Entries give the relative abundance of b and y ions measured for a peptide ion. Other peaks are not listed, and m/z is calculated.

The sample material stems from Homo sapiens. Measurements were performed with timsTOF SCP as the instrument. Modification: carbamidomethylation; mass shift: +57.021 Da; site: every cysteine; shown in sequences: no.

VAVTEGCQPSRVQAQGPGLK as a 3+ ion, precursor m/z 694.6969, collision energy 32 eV
260.197 25 y2+
270.181 55 b3+
371.229 26 b4+
414.271 33 y4+
471.293 33 y5+
500.271 31 b5+
557.293 17 b6+
599.351 27 y6+
619.354 46 y12++
642.822 29 b12++
670.388 21 y7+
683.383 24 y13++
717.324 19 b7+
763.399 34 y14++
791.910 71 y15++
798.447 15 y8+
856.431 46 y16++
883.436 6 b17++
897.515 20 y9+
906.955 100 y17++
942.435 35 b9+
956.489 28 y18++
992.007 42 y19++

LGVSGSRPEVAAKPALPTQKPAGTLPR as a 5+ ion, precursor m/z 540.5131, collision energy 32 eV
543.325 71 y5+
583.338 78 y11++
614.362 100 y6+
711.415 91 y7+
723.925 75 y14++
823.491 87 y16++
1165.669 51 y11+

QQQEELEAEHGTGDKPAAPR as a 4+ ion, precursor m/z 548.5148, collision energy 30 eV
256.153 28 y5++
272.172 34 y2+
320.200 39 y6++
343.209 23 y3+
385.183 18 b3+
414.246 100 y4+
456.749 31 y9++
485.259 47 y10++
511.299 82 y5+
514.226 25 b4+
553.789 71 y11++
618.310 46 y12++
639.394 18 y6+
643.268 23 b5+
653.829 46 y13++
718.350 45 y14++
754.421 27 y7+
774.892 36 y15++
811.442 33 y8+
839.413 12 y16++
885.395 18 b7+
912.490 21 y9+
969.511 34 y10+
1235.613 7 y12+